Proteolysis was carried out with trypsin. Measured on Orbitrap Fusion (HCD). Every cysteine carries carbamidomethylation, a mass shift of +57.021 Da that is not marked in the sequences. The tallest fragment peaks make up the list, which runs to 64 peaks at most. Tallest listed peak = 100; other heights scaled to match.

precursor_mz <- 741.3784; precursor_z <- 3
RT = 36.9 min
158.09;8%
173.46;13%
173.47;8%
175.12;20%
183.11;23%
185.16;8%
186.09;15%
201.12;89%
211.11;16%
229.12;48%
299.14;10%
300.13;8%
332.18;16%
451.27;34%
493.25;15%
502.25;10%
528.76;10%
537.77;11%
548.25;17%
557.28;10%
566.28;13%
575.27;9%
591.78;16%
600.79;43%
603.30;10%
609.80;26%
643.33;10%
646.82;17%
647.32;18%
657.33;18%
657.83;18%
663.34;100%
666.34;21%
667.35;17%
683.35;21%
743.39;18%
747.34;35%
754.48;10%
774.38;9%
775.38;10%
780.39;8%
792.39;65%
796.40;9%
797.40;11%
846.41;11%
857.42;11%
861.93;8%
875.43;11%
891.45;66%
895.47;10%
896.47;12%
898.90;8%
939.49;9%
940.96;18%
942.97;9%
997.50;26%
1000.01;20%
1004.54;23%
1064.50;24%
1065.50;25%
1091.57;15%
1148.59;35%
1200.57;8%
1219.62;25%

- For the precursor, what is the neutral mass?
  In daltons, 2221.113, from (m/z − 1.00728) × 3.

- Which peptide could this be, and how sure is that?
  EVLGTHTHQAGSLVEPDYLR, 0.99

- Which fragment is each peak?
  175.12  y1
451.27  y3
663.34  y5
332.18  y5 2+
792.39  y6
891.45  y7
1004.54  y8
1091.57  y9
1148.59  y10
1219.62  y11
861.93  y15 2+
940.96  y17 2+
997.50  y18 2+
229.12  b2
875.43  b8
502.25  b9 2+
537.77  b10 2+
609.80  b12 2+
666.34  b13 2+
780.39  b15 2+
158.09  y1-NH3
774.38  y6-H2O
211.11  b2-H2O
857.42  b8-H2O
493.25  b9-H2O 2+
528.76  b10-H2O 2+
557.28  b11-H2O 2+
1200.57  b12-H2O
600.79  b12-H2O 2+
657.33  b13-H2O 2+
201.12  a2
657.83  b13-H2O 2+ isotope

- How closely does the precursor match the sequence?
  The mass error is +0.3 ppm, as the calculated m/z is 741.3782.

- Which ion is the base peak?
  The signal at m/z 663.34 corresponds to y5, namely the last 5 residues (PDYLR), charge 1+.

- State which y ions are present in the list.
  y1, y3, y5, y6, y7, y8, y9, y10, y11, y15, y17 and y18.

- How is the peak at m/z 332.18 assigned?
  The identity of the m/z 332.18 peak is y5 2+: the last 5 residues (PDYLR), charge 2+.